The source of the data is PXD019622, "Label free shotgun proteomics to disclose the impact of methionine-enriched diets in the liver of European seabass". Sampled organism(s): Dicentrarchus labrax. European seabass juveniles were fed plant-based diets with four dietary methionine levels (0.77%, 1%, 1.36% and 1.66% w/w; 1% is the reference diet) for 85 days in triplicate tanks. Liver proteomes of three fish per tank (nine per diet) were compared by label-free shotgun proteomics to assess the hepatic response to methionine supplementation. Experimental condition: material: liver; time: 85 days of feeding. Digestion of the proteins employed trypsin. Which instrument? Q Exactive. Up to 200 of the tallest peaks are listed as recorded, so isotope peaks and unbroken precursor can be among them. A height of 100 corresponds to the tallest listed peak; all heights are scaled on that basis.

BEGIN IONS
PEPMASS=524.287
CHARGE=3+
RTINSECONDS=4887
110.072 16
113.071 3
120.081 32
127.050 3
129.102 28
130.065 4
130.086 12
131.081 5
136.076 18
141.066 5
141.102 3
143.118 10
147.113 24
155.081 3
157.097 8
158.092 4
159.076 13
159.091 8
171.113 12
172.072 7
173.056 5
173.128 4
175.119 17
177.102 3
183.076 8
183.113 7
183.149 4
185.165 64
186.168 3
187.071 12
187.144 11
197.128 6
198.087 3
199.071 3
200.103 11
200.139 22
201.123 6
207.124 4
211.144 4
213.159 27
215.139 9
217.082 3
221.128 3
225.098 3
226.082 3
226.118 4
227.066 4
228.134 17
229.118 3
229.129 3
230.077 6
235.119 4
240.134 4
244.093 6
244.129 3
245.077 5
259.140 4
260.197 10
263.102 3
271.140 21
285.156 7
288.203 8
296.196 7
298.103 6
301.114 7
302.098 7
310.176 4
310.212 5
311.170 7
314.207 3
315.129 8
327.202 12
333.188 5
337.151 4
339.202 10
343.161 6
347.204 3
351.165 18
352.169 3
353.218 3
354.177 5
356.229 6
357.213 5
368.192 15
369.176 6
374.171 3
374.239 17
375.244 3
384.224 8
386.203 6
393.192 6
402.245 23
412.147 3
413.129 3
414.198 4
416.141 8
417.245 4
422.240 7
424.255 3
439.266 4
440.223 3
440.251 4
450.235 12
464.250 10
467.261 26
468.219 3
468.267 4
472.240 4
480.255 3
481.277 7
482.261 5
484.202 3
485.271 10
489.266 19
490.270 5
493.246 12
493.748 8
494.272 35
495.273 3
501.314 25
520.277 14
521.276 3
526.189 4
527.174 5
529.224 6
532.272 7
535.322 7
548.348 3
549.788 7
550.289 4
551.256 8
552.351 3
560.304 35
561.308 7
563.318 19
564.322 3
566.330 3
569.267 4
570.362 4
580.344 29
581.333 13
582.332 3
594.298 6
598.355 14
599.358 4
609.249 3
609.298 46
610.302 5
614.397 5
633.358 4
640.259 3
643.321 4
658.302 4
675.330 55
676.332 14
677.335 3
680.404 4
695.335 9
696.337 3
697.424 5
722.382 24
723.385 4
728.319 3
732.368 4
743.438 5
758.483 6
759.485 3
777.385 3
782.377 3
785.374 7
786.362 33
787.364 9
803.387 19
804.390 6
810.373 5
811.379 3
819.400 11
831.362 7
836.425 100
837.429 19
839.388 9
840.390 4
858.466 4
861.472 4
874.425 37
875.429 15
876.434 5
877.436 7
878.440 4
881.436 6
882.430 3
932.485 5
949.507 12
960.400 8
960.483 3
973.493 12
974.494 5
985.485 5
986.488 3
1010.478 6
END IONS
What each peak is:
147.113,y1 +K
260.197,y2 +L
374.239,y3 +N
489.266,y4 +D
560.304,y5 +A
675.330,y6 +D
803.387,y7 +Q
874.425,y8 +A
973.493,y9 +V
157.097,b2 +VG
271.140,b3 +N
384.224,b4 +L
485.271,b5 +T
598.355,b6 +I
697.424,b7 +V
130.086,y1-NH3
356.229,y3-H2O
357.213,y3-NH3
472.240,y4-NH3
658.302,y6-NH3
785.374,y7-H2O
786.362,y7-NH3
393.192,y7-H2O 2+
467.261,b5-H2O
580.344,b6-H2O
581.333,b6-NH3
129.102,a2
570.362,a6
285.156,int GNL
296.196,int TIV-H2O
301.114,int ADN
302.098,int DAD
314.207,int TIV
315.129,int AQD
343.161,int DNL
386.203,int GNLT
414.198,int VAQD
416.141,int DADN
375.244,y3 isotope
468.267,b5-H2O isotope
490.270,y4 isotope
561.308,y5 isotope
582.332,b6-NH3 isotope
599.358,b6 isotope
676.332,y6 isotope
677.335,y6 2nd isotope
787.364,y7-NH3 isotope
804.390,y7 isotope
875.429,y8 isotope
876.434,y8 2nd isotope
974.494,y9 isotope
Likeliest peptide: VGNLTIVAQDADNLK
Certainty: 0.99
Theoretical neutral mass: 1569.8362 Da | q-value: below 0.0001 | Protein: Aspartate aminotransferase (got1, A0A8C4GSH3) | Organism: Dicentrarchus labrax | Measured neutral mass: 1569.839 Da
Looks chimeric with: VLNIDFATR (2+), giving y1 175.119, b2 213.159, b3 327.202, y3 347.204, y4 494.272, y5 609.298, y6 722.382, y7 836.425, y8 949.507